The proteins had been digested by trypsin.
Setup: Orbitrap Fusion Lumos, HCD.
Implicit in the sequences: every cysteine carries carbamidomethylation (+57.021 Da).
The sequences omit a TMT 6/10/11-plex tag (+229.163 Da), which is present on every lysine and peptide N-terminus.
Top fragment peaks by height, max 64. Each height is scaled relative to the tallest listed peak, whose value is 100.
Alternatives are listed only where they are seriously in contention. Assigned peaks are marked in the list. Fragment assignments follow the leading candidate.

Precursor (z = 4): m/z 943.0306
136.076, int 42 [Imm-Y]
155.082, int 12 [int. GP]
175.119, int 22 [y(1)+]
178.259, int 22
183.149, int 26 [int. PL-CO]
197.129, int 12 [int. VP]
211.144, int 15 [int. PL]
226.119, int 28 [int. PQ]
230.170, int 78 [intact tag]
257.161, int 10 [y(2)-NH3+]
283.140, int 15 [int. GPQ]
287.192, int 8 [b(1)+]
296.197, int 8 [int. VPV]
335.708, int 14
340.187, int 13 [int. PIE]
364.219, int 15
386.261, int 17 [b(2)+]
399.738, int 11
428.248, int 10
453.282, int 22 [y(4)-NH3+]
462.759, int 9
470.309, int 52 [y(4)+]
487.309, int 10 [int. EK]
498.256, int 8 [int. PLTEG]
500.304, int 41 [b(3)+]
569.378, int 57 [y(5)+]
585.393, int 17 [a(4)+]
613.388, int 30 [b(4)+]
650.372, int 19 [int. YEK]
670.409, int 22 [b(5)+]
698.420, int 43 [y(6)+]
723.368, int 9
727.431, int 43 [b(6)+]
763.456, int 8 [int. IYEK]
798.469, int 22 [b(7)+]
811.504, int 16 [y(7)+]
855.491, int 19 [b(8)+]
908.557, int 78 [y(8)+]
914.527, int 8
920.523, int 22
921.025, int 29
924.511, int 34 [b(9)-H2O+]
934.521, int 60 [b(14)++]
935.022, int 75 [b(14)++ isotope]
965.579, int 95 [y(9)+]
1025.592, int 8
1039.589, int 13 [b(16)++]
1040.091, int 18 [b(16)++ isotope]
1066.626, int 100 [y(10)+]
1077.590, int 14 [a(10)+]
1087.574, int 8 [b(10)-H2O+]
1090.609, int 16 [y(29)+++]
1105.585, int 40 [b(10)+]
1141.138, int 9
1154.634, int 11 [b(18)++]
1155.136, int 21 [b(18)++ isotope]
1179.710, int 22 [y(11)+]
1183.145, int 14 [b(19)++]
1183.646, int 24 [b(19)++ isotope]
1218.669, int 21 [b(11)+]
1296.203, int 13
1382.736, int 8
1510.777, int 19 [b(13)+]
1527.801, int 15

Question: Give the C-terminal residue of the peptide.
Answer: That is arginine (R).

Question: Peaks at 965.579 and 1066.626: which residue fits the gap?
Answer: It works out to 101.047, which fits threonine (T) (residue mass 101.048).

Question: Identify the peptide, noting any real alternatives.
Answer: GVNIGGAGSYIYEKPLTEGPQITGPIEVPVVR
Est. probability: 99%
Lower-ranked matches: nothing close